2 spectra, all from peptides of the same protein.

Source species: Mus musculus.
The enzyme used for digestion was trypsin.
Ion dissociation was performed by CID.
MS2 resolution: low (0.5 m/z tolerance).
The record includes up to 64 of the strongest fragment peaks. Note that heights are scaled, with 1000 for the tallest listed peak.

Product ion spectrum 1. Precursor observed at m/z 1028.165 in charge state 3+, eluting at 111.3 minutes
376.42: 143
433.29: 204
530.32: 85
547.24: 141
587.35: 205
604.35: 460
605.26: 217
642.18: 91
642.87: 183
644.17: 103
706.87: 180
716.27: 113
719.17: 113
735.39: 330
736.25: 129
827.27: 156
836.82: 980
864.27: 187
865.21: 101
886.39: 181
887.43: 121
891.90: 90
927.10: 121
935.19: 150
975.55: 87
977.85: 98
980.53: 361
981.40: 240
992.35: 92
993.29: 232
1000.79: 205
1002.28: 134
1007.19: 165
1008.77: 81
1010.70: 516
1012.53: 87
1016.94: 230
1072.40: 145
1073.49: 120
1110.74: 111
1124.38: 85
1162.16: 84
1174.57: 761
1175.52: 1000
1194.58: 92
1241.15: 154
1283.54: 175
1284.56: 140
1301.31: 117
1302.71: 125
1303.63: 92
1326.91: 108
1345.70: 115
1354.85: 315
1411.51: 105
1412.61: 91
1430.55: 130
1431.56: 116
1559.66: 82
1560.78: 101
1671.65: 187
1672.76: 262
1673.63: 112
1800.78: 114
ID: (+229.16)-SVNLDQWTQEQIQC(+57.02)MQEMGNGK(+229.16) [very high, 99%]
Fragment ions: y(2) 433.29; b(3) 530.32; y(3) 547.24; y(4)-NH3 or b(8)++ 587.35; y(4) 604.35; y(4) iso1 605.26; y(5) 735.39; y(5) iso1 736.25; b(12)++ 836.82; y(6) 864.27; y(6) iso1 865.21; b(6) 886.39; b(6) iso1 887.43; b(14)++ 980.53; y(7) 992.35; b(7) 1072.40; b(7) iso1 1073.49; b(17)++ 1174.57; y(9) 1283.54; y(9) iso1 1284.56; y(10) 1411.51; y(10) iso1 1412.61; b(10) 1430.55; b(10) iso1 1431.56

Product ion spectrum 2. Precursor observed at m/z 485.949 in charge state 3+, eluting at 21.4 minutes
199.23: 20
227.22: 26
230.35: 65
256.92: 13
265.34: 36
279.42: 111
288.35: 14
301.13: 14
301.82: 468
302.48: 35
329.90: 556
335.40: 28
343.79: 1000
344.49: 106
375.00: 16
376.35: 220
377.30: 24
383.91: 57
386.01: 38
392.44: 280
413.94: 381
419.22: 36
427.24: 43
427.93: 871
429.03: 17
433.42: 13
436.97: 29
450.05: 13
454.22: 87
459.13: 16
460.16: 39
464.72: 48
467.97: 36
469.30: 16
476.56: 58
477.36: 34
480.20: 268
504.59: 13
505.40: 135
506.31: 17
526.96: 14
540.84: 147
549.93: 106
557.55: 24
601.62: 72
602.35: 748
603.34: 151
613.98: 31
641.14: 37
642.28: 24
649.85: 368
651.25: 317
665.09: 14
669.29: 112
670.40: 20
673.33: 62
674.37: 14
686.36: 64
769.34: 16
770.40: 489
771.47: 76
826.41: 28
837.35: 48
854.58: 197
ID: (+229.16)-RGNEPAPEK(+229.16) [very high, 99%]
Fragment ions: b(3)++ 279.42; y(3)++ 301.82; b(4)++ 343.79; y(1) 376.35; y(1) iso1 377.30; b(5)++ 392.44; b(6)++ 427.93; b(7)++ 476.56; parent-H2O+++ 480.20; y(2) 505.40; y(2) iso1 506.31; b(8)++ 540.84; b(3) 557.55; y(3) 602.35; y(3) iso1 603.34; y(4) 673.33; y(4) iso1 674.37; b(4) 686.36; y(5) 770.40; y(5) iso1 771.47; b(6) 854.58

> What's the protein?
Stromal membrane-associated protein 2 (Smap2, Q7TN29).

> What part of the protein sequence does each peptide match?
SVNLDQWTQEQIQCMQEMGNGK (67-88), RGNEPAPEK (143-151).

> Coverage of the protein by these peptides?
The peptides cover 31 of the 428 residues, i.e. 7%.